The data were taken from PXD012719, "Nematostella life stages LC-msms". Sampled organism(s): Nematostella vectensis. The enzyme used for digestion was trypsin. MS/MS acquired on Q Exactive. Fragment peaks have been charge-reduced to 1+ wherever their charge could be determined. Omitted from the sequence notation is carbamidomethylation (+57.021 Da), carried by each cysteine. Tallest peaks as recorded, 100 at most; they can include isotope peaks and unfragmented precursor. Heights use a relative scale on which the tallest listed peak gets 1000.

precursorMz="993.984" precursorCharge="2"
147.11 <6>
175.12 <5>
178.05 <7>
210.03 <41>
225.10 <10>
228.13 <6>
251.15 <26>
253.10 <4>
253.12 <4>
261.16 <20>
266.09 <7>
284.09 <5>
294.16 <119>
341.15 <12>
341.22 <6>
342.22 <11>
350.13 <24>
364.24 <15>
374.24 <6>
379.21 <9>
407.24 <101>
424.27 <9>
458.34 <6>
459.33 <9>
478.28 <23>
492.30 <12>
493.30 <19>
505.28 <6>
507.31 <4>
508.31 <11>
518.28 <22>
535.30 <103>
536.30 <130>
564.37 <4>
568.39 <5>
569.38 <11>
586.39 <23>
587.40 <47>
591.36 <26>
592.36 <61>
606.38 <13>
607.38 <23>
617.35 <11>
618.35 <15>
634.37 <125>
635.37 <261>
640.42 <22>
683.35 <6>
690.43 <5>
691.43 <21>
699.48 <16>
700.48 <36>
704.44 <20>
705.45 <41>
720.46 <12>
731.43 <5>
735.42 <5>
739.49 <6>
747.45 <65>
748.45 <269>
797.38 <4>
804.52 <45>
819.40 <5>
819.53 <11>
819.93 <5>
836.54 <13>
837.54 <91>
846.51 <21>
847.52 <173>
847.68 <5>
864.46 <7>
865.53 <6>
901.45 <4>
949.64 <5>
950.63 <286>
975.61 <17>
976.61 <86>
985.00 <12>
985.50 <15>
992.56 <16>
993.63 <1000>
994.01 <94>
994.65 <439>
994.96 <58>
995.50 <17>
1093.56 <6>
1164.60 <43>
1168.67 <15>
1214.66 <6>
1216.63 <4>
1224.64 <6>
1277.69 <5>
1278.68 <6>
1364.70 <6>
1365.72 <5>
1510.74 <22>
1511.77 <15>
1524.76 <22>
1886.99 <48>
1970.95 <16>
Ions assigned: 1164.60 is y11, 350.13 is b3, 1524.76 is y14, 864.46 is y8, 1364.70 is y13, 735.42 is y7, 175.12 is y1, 819.40 is y15++, 1277.69 is y12
Top hit: GEYLCSIGDKEGAITAFR, probability 90%
Modified residues: only the fixed ones | Molecular formula: C86H135N23O29S | Calculated monoisotopic mass: 1985.9517 Da | Share of listed intensity explained: 3% | Backbone bonds with an ion: 8 of 17 | Organism: Nematostella vectensis | Measured neutral mass: 1985.953 Da | Stretches of unproven order: G1-Y3, G8-K10, G12-F17